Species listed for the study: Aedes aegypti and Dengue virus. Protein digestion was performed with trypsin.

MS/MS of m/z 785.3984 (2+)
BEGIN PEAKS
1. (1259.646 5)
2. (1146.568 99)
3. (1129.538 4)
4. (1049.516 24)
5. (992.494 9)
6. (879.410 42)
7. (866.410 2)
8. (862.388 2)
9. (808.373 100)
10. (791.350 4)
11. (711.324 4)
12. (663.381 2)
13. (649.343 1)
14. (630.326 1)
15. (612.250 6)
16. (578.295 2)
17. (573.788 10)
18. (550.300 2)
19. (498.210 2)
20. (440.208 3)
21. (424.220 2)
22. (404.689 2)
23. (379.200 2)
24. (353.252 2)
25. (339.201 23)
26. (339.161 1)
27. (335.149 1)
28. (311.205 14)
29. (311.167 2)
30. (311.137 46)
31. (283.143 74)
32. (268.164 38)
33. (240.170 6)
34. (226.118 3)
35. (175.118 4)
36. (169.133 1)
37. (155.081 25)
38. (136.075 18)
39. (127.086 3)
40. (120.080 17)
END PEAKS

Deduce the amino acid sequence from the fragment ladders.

With a charge of 2+, the precursor at m/z 785.3984 amounts to 1568.782 Da as a neutral molecule.

From the C-terminus, the y series, with water plus one proton (19.018) as its origin:
y1 175.118: +156.100 = R
y2 335.149: +160.031 = C(+57.02)
y3 498.210: +163.061 = Y
y4 612.250: +114.040 = N
y5 711.324: +99.074 = V
y6 808.373: +97.049 = P
y7 879.410: +71.037 = A
y8 992.494: +113.084 = L/I
y9 1049.516: +57.022 = G
y10 1146.568: +97.052 = P
y11 1259.646: +113.078 = L/I
Interval from the last y ion to the full peptide (MH+): 310.14 = a gap, perhaps F + Y

From the N-terminus, the b series, with one proton (1.007) as its origin:
b2 311.137: +310.130 = a gap, perhaps F + Y
b3 424.220: +113.083 = L/I
b5 578.295: +154.075 = a gap, perhaps G + P

What the steps support is <gap 310.130>LPGLAPVNYC[+57.0215]R; they leave the rest open. L = Leu or Ile.

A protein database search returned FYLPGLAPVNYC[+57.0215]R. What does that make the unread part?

FY weighs 310.132, for the gap of 310.130.
Calculated mass 1568.781 Da; observed 1568.782 Da.

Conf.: very high, 99%
Fragment matches:
175.118,y1
335.149,y2
498.210,y3
612.250,y4
711.324,y5
808.373,y6
404.689,y6(2+)
879.410,y7
440.208,y7(2+)
992.494,y8
1049.516,y9
1146.568,y10
573.788,y10(2+)
1259.646,y11
630.326,y11(2+)
311.137,b2
424.220,b3
578.295,b5
791.350,y6-17
862.388,y7-17
1129.538,y10-17
283.143,a2
550.300,a5
127.086,internal PG-28
155.081,internal PG
268.164,internal LPG
311.167,internal PVN
339.201,internal PGLA
120.080,immonium F
136.075,immonium Y